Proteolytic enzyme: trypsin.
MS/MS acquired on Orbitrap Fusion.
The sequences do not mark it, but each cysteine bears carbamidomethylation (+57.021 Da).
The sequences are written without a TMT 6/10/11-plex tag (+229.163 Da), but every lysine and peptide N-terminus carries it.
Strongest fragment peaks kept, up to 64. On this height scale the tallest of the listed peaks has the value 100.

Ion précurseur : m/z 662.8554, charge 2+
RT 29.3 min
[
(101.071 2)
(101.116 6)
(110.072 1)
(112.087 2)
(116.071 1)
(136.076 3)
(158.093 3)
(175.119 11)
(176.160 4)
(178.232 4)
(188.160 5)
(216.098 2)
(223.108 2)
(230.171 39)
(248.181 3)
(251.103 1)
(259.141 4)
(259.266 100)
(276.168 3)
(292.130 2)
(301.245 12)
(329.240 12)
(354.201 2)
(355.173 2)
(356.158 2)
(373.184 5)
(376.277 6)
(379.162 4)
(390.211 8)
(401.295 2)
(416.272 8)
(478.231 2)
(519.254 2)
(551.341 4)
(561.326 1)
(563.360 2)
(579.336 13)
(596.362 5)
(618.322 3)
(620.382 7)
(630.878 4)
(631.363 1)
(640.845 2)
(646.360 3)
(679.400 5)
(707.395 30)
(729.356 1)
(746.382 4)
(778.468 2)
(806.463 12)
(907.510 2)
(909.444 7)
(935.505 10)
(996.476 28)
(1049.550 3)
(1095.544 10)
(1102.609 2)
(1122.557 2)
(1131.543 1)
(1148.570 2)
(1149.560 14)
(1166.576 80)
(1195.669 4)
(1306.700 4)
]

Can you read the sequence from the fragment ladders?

Precursor (2+) at m/z 662.8554: neutral mass 1323.696 Da.

y fragments, read from the C-terminus, starting with one water and one proton (19.018):
y1 175.119: +156.101 = R
y2 276.168: +101.049 = T
y3 390.211: +114.043 = N
y4 519.254: +129.043 = E
y5 618.322: +99.068 = V
y6 746.382: +128.060 = Q
y7 909.444: +163.062 = Y
y8 996.476: +87.032 = S
Last y -> MH+ (whole peptide): 328.23 = V with the terminal +229.16

b fragments, read from the N-terminus, starting with one proton (1.007):
b1 329.240: +328.233 = V with the terminal +229.16
b2 416.272: +87.032 = S
b3 579.336: +163.064 = Y
b4 707.395: +128.059 = Q
b5 806.463: +99.068 = V
b6 935.505: +129.042 = E
b7 1049.550: +114.045 = N
End of the b ladder to MH+ - H2O: 257.14 = possibly R + T

VSYQVENTR, calculated mass 1323.699 Da, is the peptide that was matched.

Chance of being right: 0.99
Ion assignments:
y1 +R 175.119
y2 +T 276.168
y3 +N 390.211
y4 +E 519.254
y5 +V 618.322
y6 +Q 746.382
y7 +Y 909.444
y8 +S 996.476
b1 +V 329.240
b2 +S 416.272
b3 +Y 579.336
b4 +Q 707.395
b5 +V 806.463
b6 +E 935.505
b7 +N 1049.550
y1-NH3 158.093
y2-NH3 259.141
y3-NH3 373.184
y6-NH3 729.356
b3-H2O 561.326
a1 301.245
a3 551.341
a4 679.400
a5 778.468
a6 907.510
internal SYQ 379.162
internal SYQV 478.231
Imm-Q 101.071
Imm-R-NH3 112.087
Imm-Y 136.076
intact tag 230.171